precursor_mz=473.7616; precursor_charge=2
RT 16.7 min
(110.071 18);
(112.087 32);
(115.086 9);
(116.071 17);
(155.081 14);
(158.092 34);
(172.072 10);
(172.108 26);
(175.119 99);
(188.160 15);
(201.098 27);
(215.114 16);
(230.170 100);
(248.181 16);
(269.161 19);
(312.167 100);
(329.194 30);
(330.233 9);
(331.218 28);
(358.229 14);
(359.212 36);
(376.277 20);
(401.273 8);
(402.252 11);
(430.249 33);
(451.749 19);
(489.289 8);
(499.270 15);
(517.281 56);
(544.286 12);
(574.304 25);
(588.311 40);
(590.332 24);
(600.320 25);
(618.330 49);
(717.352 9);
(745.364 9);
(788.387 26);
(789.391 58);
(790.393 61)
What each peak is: 175.119 -> y1 | 329.194 -> y3 | 588.311 -> y6 | 359.212 -> b1 | 430.249 -> b2 | 517.281 -> b3 | 618.330 -> b4 | 158.092 -> y1-NH3 | 215.114 -> y2-NH3 | 312.167 -> y3-NH3 | 499.270 -> b3-H2O | 600.320 -> b4-H2O | 331.218 -> a1 | 402.252 -> a2 | 489.289 -> a3 | 590.332 -> a4 | 155.081 -> int PG | 112.087 -> immonium R-NH3 | 230.170 -> intact tag
Matches: {"[TMT6plex]-EASTPGR": "high, 95%"}
Modifications: a TMT 6/10/11-plex tag on the N-terminus | Elemental formula: C36[13C]4H68N11[15N]O14 | Explained intensity: 64% | Taxon: Homo sapiens

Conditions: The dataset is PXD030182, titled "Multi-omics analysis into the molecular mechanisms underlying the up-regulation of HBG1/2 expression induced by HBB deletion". This sample is of Homo sapiens origin. Proteins were cut into peptides with trypsin. The spectra come from LTQ Orbitrap, and fragmentation was by HCD.